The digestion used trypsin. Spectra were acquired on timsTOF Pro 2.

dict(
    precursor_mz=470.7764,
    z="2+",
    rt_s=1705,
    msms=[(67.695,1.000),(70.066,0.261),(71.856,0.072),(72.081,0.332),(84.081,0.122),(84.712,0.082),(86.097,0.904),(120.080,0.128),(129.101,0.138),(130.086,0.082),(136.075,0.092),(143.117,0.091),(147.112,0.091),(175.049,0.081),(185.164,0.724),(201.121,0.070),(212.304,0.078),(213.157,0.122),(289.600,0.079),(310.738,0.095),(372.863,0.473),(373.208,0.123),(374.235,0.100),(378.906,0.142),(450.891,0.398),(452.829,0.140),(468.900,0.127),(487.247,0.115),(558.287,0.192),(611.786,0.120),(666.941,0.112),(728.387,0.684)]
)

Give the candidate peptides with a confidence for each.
{"VIGIAGGPEK": "99%"}

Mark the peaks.
  70.066 immonium P
  72.081 immonium V
  84.081 immonium K-NH3
  86.097 immonium L/I
  129.101 y1-H2O
  130.086 y1-NH3
  147.112 y1
  185.164 a2
  213.157 b2
  373.208 y3
  487.247 y5
  558.287 y6
  728.387 y8

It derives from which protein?
Enoyl reductase (ER) domain-containing protein (GSPATT00023661001, A0E5B7), residues 182 to 191 (other genes whose proteins hold it: 1).

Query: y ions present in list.
y1, y3, y5, y6 and y8.

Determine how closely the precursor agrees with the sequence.
The error is -0.7 ppm, given a calculated m/z of 470.7767.